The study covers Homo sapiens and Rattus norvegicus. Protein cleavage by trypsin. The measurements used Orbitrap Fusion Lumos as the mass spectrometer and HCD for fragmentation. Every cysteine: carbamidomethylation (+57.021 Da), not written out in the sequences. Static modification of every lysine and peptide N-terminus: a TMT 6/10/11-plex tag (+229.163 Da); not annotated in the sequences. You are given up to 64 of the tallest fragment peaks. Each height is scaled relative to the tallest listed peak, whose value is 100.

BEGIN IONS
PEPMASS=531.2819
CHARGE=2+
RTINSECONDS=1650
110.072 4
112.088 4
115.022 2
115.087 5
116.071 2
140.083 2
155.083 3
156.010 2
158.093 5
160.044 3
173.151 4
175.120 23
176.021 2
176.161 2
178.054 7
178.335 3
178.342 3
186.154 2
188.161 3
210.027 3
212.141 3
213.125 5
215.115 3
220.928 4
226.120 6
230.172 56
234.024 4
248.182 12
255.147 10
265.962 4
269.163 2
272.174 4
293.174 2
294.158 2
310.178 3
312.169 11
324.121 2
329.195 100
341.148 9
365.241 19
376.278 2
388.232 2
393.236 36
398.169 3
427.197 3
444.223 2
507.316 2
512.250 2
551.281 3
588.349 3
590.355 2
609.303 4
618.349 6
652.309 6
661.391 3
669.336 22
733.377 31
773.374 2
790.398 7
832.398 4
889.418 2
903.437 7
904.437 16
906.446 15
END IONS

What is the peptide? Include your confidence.
YPQDGPR - 98%

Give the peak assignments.
y3 (329.195); whole tag (230.172); b1 (393.236); b4 (733.377); y1 (175.120); y6 (669.336); a1 (365.241); y3-17 (312.169); y2-17 (255.147); int. PQD (341.148); b5 (790.398); y6-17 (652.309); int. PQ (226.120); b3 (618.349); y1-17 (158.093); y2 (272.174); R-17 immonium (112.088); y4-17 (427.197); int. PQDG (398.169); int. GP (155.083); y4 (444.223); b5-17 (773.374); a3 (590.355)

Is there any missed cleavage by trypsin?
Count: 0.

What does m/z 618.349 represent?
The peak at m/z 618.349 belongs to b3, i.e. the first 3 residues (YPQ), charge 1+.

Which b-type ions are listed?
b1, b3, b4 and b5.

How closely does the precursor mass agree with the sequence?
The calculated m/z comes out at 531.2825, for an error of -1.1 ppm.